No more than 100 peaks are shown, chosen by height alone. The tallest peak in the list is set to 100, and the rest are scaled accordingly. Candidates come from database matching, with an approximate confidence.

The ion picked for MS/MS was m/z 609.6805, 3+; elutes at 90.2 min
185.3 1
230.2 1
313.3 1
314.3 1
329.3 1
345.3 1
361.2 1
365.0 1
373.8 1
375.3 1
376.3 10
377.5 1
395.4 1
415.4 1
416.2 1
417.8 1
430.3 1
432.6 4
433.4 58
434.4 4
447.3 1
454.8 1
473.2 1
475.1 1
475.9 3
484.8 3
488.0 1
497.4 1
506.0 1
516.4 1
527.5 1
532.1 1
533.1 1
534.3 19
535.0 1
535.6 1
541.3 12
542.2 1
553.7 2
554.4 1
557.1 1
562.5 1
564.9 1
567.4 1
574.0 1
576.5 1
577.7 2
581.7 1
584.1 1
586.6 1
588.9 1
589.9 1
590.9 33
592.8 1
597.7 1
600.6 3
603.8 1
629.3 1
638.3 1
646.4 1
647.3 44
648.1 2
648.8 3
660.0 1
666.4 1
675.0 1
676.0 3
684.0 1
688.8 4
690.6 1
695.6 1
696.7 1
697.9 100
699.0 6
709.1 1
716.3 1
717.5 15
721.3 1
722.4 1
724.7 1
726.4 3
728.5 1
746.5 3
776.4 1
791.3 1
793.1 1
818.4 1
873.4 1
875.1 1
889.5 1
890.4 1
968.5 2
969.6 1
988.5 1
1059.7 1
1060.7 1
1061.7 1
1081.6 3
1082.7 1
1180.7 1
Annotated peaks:
  376.3 y1
  433.4 y2
  534.3 y3
  746.5 y5
  968.5 b8
  484.8 b8^2
  1081.6 b9
  541.3 b9^2
  590.9 b10^2
  697.9 b12^2
  475.9 b8-H2O^2
  688.8 b12-H2O^2
  717.5 b13-H2O^2
  647.3 y4 or b11^2
  377.5 y1+i
  434.4 y2+i
  969.6 b8+i
  1082.7 b9+i
Peptide call: [TMT6plex]-EYGSSGSAIVITGK[TMT6plex]
Probability correct: 0.90
Formula: C75[13C]8H137N17[15N]2O26 | Error: +0.3 ppm | Backbone bonds with an ion: 6 of 13 | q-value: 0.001 | From protein: Alcohol dehydrogenase (PAPYR_3898, A0ABQ8UKW2) | Precursor neutral mass: 1826.020 Da

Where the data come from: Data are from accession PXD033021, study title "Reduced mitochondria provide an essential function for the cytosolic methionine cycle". Source organism: Paratrimastix pyriformis. Digestion was done with trypsin. Spectra were acquired by CID fragmentation; the instrument was Orbitrap Fusion. The fragment scans are low resolution (about ±0.5 m/z).